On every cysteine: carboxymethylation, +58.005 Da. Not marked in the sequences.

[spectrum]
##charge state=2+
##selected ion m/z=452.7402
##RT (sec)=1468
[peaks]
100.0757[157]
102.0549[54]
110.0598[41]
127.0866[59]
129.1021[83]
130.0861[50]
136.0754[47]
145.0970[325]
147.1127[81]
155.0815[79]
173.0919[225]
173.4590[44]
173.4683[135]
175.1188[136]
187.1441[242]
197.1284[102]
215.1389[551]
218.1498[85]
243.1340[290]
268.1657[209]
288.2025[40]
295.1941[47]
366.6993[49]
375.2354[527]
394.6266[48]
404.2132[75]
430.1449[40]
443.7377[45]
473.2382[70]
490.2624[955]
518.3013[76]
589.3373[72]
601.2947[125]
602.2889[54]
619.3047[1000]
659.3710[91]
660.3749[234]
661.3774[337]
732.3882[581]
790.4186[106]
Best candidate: ATLEN(deam)SLR - 99%
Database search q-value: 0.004; Order not fixed by the main ion series: A1-T2
Explained peaks:
  175.1188 y1
  288.2025 y2
  375.2354 y3
  490.2624 y4
  619.3047 y5
  732.3882 y6
  366.6993 y6^2
  173.0919 b2
  473.2382 y4-NH3
  601.2947 y5-H2O
  155.0815 b2-H2O
  268.1657 b3-H2O
  145.0970 a2
  443.7377 p-H2O^2
  187.1441 internal TL-CO
  197.1284 internal TL-H2O
  215.1389 internal TL
  243.1340 internal LE
  102.0549 imm(E)

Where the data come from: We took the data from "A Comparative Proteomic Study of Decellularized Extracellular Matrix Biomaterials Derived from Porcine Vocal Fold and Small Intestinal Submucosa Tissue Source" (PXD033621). Sampled organism(s): Sus scrofa. Experimental condition: material: vocal fold; treatment: native (not decellularized). Digestion: trypsin. The instrument in this experiment was Orbitrap Fusion.